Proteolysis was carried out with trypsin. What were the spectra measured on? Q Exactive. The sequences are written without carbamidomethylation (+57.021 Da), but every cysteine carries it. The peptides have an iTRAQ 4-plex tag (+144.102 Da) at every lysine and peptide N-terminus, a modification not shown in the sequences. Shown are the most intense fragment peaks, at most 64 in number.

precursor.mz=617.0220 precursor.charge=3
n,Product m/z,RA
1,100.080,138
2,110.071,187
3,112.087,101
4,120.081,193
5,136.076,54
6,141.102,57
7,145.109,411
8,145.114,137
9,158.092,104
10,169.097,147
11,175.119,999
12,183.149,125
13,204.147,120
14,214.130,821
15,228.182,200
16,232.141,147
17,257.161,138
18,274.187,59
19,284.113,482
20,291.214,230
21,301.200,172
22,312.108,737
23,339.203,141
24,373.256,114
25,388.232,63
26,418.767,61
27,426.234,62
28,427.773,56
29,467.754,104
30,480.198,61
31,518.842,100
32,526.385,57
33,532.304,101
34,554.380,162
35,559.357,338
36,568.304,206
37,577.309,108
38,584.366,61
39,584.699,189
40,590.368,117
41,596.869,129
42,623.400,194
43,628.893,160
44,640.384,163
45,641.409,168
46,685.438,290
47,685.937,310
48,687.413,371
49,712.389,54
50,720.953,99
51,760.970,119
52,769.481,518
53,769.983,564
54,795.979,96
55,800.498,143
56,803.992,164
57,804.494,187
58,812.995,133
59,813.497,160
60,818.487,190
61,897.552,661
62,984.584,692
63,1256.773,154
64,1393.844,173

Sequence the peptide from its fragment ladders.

The uncharged mass of the precursor at m/z 617.0220 (3+) is 1848.044 Da.

y series from the C-terminal end, starting value H2O + H+ (19.018):
y1 175.119: +156.101 = R
y2 274.187: +99.068 = V
y3 373.256: +99.069 = V
y5 559.357: +186.101 = a gap consistent with S + V
y6 687.413: +128.056 = Q
y7 800.498: +113.085 = L/I
y8 897.552: +97.054 = P
y9 984.584: +87.032 = S
y10 1256.773: +272.189 = K(+144.10)
What is left from the last y ion to MH+: 592.28 = residues left unassigned

b ions read from the N-terminal end; the starting point is a proton (1.007):
b1 312.108: +311.101 = S(+79.97) with the terminal +144.10
b3 480.198: +168.090 = a gap consistent with A + P

Between the cleavages of b 480.198 and y 1256.773, by the precursor mass: 113.09 = L/I

These singly charged ions give only part of the sequence: S(ph)[168.090 Da]LKSPLQ[186.101 Da]VVR. I and L are not distinguished.

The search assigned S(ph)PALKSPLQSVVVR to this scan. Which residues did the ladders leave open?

168.090 = PA (calculated 168.090)
186.101 = SV (calculated 186.100)
Whole peptide: calculated 1848.048 Da, measured 1848.044.

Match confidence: almost certain
Assignments: 112.09 Imm-R-NH3, 141.10 PA-CO internal, 145.11 tag ion, 158.09 y1-NH3, 169.10 PA internal, 175.12 y1, 257.16 y2-NH3, 274.19 y2, 284.11 a1, 312.11 b1, 339.20 PLQ internal, 373.26 y3, 426.23 SPLQ internal, 427.77 b6-H3PO4++, 467.75 b6-H2O++, 480.20 b3, 554.38 PALK internal, 559.36 y5, 584.37 parent-H3PO4+++, 596.87 b9-H3PO4++, 628.89 y10++, 640.38 b10-H3PO4++, 641.41 PALKS internal, 685.44 y11++, 685.94 y11++ iso1, 687.41 y6, 720.95 y12++, 760.97 y13-NH3++, 769.48 y13++, 769.98 y13++ iso1, 800.50 y7, 897.55 y8, 984.58 y9, 1256.77 y10